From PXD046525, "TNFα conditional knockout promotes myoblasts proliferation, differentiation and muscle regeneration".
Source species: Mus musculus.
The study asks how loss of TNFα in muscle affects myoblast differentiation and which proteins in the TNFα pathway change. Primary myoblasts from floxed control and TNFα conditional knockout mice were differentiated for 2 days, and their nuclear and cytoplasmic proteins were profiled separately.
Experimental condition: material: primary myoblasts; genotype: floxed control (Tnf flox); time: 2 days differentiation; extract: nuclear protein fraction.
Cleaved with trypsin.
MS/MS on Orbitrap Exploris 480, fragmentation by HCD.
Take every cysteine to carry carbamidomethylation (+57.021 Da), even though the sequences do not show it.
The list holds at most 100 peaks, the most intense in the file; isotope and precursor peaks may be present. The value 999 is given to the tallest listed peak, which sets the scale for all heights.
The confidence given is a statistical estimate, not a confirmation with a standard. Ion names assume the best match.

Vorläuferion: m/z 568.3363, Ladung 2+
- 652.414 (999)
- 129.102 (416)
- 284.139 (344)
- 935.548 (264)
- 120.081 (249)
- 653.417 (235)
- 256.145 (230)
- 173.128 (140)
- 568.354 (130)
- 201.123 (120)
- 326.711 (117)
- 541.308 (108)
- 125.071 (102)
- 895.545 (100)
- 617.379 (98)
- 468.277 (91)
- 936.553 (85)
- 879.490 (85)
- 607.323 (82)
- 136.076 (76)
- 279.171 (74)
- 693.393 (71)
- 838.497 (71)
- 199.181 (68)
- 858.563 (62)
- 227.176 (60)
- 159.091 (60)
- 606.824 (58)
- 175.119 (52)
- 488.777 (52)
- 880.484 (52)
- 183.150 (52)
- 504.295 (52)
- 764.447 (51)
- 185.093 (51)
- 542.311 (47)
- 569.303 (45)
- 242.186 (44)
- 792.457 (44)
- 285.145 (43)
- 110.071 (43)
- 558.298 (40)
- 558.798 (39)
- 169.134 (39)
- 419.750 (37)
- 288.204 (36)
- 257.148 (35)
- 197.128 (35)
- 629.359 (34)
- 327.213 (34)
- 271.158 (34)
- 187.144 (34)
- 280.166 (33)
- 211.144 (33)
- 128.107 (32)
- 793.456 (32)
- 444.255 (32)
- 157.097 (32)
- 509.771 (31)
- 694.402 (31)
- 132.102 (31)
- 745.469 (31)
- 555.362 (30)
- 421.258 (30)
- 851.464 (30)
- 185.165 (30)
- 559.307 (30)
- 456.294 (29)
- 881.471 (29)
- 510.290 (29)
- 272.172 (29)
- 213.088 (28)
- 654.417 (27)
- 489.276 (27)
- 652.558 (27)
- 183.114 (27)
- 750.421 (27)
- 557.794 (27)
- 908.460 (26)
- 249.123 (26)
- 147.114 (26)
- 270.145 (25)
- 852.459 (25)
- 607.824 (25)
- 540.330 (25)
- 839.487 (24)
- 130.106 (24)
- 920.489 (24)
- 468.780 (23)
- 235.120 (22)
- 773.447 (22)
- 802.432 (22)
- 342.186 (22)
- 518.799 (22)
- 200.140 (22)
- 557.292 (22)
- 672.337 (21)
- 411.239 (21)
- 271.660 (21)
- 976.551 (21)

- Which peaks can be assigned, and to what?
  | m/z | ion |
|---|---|
| 652.414 | y6 |
| 935.548 | y8 |
| 653.417 | y6 isotope |
| 173.128 | a2 |
| 201.123 | b2 |
| 326.711 | y6++ |
| 468.277 | y8++ |
| 936.553 | y8 isotope |
| 838.497 | y7 |
| 159.091 | imm(W) |
| 175.119 | y1 |
| 419.750 | y7++ |
| 327.213 | y6++ isotope |
| 280.166 | b3-H2O |
| 555.362 | y5 |
| 456.294 | y4 |
| 510.290 | y9-NH3++ |
| 272.172 | y2 |
| 654.417 | y6 2nd isotope |
| 183.114 | b2-H2O |
| 468.780 | y8++ isotope |
| 518.799 | y9++ |
| 411.239 | y7-NH3++ |

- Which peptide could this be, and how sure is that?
  VTPWPVALPR
Conf.: 0.99

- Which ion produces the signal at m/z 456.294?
  m/z 456.294 is identified as y4, representing the last 4 residues (ALPR), charge 1+.

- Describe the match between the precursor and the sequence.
  The calculated m/z equals 568.3348; accordingly, the error equals +2.7 ppm.

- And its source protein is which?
  Fibulin-2 (Fbln2, P37889), residues 238 to 247.

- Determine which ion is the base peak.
  m/z 652.414 is due to y6, that is, the last 6 residues (PVALPR), charge 1+.